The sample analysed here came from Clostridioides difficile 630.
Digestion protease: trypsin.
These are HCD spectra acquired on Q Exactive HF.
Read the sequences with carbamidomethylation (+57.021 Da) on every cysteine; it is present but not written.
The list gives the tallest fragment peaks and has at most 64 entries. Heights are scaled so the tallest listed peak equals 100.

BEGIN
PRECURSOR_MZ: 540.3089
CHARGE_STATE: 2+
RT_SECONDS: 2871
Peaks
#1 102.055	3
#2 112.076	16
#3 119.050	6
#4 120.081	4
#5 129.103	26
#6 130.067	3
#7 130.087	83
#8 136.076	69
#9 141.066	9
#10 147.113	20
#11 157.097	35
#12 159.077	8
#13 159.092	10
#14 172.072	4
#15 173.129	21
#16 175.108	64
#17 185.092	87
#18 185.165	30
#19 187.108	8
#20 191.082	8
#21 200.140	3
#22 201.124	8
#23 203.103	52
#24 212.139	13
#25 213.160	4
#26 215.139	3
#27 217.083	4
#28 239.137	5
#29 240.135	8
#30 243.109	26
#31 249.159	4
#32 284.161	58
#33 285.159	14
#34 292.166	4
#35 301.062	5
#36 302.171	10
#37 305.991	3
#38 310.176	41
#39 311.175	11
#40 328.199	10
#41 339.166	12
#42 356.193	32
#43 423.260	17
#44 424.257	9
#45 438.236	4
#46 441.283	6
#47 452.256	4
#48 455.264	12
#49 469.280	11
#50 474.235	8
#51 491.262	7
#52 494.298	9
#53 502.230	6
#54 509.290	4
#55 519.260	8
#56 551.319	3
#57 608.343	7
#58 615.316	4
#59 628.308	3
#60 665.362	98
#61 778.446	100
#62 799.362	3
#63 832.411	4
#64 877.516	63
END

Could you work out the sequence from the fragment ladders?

The precursor m/z of 540.3089 at charge 2+ translates to a neutral mass of 1078.603 Da.

From the C-terminus, the y series, with water plus one proton (19.018) as its origin:
y1 147.113: +128.095 = K
y2 310.176: +163.063 = Y
y3 423.260: +113.084 = L/I
y4 494.298: +71.038 = A
y5 608.343: +114.045 = N
y6 665.362: +57.019 = G
y7 778.446: +113.084 = L/I
y8 877.516: +99.070 = V
Remainder from the last y ion to MH+: 202.09 = possibly A + M, or T + T (order not shown)

The b-ion series, read from the N-terminus, with a start of 1.007 (one proton):
b2 203.103: +202.096 = possibly A + M, or T + T (order not shown)
b3 302.171: +99.068 = V

Reading, N- to C-terminus: (202.096 Da)VLGNALYK (unresolved stretches are given as masses). Mass does not tell L from I, so L stands for either.

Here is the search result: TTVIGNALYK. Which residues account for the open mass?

TT accounts for the 202.096 gap (calc. 202.095).
Calculated mass 1078.602 Da; observed 1078.603 Da.

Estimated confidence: 0.99
Peak labels: y1-H2O at 129.103, y1-NH3 at 130.087, immonium Y at 136.076, y1 at 147.113, internal-GN at 172.072, internal-TV-CO at 173.129, a2 at 175.108, b2-H2O at 185.092, internal-VI-CO at 185.165, internal-TV at 201.124, b2 at 203.103, internal-VI at 213.160, internal-GNA at 243.109, b3-H2O at 284.161, internal-IGN at 285.159, y2-H2O at 292.166, b3 at 302.171, y2 at 310.176, internal-IGNA at 356.193, y3 at 423.260, y4 at 494.298, y5 at 608.343, y6 at 665.362, y7 at 778.446, y8 at 877.516